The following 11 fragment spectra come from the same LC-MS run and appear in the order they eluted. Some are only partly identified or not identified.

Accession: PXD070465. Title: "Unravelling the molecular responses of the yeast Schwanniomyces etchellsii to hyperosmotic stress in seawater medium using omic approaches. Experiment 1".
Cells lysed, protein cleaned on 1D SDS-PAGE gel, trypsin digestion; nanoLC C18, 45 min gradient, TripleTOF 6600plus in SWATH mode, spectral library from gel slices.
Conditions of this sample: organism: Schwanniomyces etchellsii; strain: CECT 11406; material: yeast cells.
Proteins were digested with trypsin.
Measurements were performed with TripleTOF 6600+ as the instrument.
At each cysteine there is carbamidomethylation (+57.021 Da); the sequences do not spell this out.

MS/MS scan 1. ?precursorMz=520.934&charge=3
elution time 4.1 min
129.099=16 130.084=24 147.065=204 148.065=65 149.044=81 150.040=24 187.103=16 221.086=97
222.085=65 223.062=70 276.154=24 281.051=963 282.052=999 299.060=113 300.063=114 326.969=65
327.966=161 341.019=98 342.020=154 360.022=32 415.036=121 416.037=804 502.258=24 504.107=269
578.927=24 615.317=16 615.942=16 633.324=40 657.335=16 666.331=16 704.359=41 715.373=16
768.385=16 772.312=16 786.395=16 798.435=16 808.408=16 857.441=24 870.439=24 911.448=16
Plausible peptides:
* TKPATTDAAASSGSPAK (confidence 90%)
Monoisotopic mass: 1559.7791 Da
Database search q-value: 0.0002
Measured neutral mass: 1559.780 Da
Explained peaks:
130.084  y1-NH3
615.317  y7-H2O
633.324  y7
657.335  y15-H2O 2+
666.331  y15 2+
704.359  y8
715.373  b7
768.385  b8-H2O
786.395  b8
857.441  b9
911.448  b10-NH3

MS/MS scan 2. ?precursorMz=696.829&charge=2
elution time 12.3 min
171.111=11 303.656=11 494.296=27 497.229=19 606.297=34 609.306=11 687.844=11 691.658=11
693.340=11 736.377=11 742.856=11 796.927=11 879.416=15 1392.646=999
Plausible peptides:
* (pyro)-QSLNASAEDRYR (confidence 60%)
Measured neutral mass: 1391.643 Da
Explained peaks:
497.229  b5
609.306  y4
1392.646  parent

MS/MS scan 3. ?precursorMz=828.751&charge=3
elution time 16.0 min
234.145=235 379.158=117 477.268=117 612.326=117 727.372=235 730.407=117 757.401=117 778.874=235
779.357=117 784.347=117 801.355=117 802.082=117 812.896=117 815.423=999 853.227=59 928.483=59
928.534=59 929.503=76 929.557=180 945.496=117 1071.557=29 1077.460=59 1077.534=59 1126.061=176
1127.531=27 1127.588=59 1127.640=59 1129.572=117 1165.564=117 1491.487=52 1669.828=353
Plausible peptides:
* GETGHIDKEFLQSNLPGPSKDSK (confidence 90%)
Monoisotopic mass: 2483.2292 Da
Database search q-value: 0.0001
Measured neutral mass: 2483.231 Da
Explained peaks:
234.145  y2
477.268  y4
778.874  b14 2+
815.423  y8
945.496  y17 2+
1126.061  b21 2+
1129.572  y11
1669.828  b15

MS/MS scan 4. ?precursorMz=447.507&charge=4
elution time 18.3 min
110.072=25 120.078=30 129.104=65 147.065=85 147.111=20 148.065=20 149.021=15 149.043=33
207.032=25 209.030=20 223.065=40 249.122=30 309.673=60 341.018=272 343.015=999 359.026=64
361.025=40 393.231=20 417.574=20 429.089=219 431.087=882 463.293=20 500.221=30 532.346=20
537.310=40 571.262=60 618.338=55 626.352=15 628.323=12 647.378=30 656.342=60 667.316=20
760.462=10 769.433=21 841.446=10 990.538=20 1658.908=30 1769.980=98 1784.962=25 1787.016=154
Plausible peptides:
* KVTAHFITELDKGLSK (confidence 90%)
Monoisotopic mass: 1785.9989 Da
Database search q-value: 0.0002
Measured neutral mass: 1785.999 Da
Explained peaks:
110.072  immonium H
120.078  immonium F
129.104  y1-H2O
147.111  y1
417.574  y11 3+
532.346  y5
537.310  b5
647.378  y6
760.462  y7
990.538  y9
1658.908  y15
1787.016  parent

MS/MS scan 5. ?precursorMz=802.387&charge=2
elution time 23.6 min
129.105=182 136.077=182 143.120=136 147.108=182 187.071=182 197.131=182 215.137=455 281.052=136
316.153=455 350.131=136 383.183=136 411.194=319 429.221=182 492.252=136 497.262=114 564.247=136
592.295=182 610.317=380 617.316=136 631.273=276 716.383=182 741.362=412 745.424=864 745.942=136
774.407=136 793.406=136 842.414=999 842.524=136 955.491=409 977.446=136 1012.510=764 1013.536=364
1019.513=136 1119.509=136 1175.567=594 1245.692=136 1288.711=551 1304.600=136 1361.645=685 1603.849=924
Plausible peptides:
* ELGEYGLTMYTQAK (confidence 99%)
Monoisotopic mass: 1602.7600 Da
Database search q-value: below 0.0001
Measured neutral mass: 1602.759 Da
Explained peaks:
136.077  immonium Y
187.071  int(GE)
215.137  a2
350.131  int(GEY)
411.194  b4-H2O
610.317  y5
631.273  b6-H2O
741.362  y6
842.414  y7
955.491  y8
1012.510  y9
1175.567  y10
1304.600  y11
1361.645  y12

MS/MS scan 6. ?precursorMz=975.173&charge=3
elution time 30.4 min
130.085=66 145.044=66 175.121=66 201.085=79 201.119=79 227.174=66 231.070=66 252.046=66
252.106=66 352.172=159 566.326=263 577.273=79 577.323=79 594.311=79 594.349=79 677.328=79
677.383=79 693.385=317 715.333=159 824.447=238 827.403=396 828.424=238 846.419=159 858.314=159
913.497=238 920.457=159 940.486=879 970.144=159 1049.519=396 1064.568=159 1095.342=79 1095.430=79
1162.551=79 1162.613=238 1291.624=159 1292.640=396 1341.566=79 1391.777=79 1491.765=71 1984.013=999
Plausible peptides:
* NSFHDILIPPVNSVVEIENESSDKIK (confidence 90%)
Monoisotopic mass: 2922.4975 Da
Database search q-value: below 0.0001
Measured neutral mass: 2922.497 Da
Explained peaks:
130.085  y1-NH3
227.174  int(IL)
677.383  y6
827.403  b7
920.457  y8
940.486  b8
1049.519  y9
1162.613  y10
1291.624  y11
1984.013  y18

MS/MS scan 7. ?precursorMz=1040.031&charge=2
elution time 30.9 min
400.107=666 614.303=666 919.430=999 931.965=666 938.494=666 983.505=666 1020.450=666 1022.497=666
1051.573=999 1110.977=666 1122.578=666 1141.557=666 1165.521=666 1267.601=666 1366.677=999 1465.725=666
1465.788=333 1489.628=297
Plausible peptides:
* LQKEDVDEAIVLFEESSK (confidence 90%)
Monoisotopic mass: 2078.0419 Da
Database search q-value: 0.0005
Measured neutral mass: 2078.047 Da
Explained peaks:
614.303  b5
938.494  y8
983.505  y17 2+
1051.573  y9
1141.557  b10
1366.677  y12
1465.725  y13

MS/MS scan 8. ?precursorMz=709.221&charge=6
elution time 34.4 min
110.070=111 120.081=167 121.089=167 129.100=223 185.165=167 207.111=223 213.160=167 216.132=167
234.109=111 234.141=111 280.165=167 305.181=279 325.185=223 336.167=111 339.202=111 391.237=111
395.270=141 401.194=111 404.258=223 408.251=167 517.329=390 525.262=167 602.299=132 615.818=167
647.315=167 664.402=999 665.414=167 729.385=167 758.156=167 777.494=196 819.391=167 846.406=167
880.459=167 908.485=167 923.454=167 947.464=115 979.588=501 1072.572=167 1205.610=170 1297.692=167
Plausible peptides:
* AYSKPGLNVHYVSNIDGTHIAEILKPLNPETTLFLVASK (confidence 60%)
Measured neutral mass: 4249.282 Da
Explained peaks:
110.070  immonium H
120.081  immonium F
185.165  int(LV-CO)
207.111  a2
213.160  int(LV)
216.132  y2-H2O
234.141  y2
305.181  y3
325.185  int(PLN)
404.258  y4
517.329  y5
615.818  b11 2+
664.402  y6
777.494  y7
979.588  y9

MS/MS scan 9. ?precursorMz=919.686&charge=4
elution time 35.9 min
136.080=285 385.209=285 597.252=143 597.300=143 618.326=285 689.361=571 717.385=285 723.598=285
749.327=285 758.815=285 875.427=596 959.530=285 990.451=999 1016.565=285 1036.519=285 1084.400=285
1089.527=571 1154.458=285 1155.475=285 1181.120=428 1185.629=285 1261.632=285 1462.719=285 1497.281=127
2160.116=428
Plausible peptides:
* NMYNCDTLAAYQATSNTIRDGLLVDWANTQQK (confidence 90%)
Monoisotopic mass: 3674.7093 Da
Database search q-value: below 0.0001
Measured neutral mass: 3674.715 Da
Explained peaks:
618.326  y5
689.361  y6
875.427  y7
990.451  y8
1089.527  y9
1154.458  b10
1261.632  y22 2+
1497.281  y27 2+
2160.116  y19

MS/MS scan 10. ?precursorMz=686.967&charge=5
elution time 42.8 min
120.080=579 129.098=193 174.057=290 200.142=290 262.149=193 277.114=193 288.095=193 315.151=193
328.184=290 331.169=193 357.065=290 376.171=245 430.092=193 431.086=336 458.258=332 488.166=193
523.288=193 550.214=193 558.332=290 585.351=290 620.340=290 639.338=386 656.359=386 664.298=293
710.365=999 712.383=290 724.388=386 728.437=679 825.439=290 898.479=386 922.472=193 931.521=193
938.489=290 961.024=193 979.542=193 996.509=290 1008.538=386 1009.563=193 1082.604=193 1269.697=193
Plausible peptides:
* DKLTPTIEFVTDIIKSEETYVNTAHPDLLK (confidence 60%)
Measured neutral mass: 3429.799 Da
Explained peaks:
120.080  immonium F
458.258  b4
523.288  b9 2+
585.351  y5
639.338  b6-NH3
656.359  b6
898.479  b8
1008.538  y9

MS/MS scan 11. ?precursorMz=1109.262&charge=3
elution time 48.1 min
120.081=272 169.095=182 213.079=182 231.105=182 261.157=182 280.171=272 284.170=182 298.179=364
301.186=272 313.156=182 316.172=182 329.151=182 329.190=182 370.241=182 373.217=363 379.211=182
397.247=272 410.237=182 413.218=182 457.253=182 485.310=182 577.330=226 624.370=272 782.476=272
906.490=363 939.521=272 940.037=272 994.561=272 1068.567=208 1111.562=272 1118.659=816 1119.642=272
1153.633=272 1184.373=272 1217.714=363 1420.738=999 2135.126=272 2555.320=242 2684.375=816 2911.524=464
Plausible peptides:
* ITTVAGVESYVAGAENGFDKVVVILTDIYGPK (confidence 90%)
Monoisotopic mass: 3324.7493 Da
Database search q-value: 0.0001
Measured neutral mass: 3324.764 Da
Explained peaks:
120.081  immonium F
298.179  b3-H2O
301.186  y3
397.247  b4-H2O
577.330  y5
624.370  b7-H2O
906.490  y8
939.521  y17 2+
1118.659  y10
1217.714  y11
1420.738  y27 2+
2135.126  y20
2555.320  y24
2684.375  y25
2911.524  y28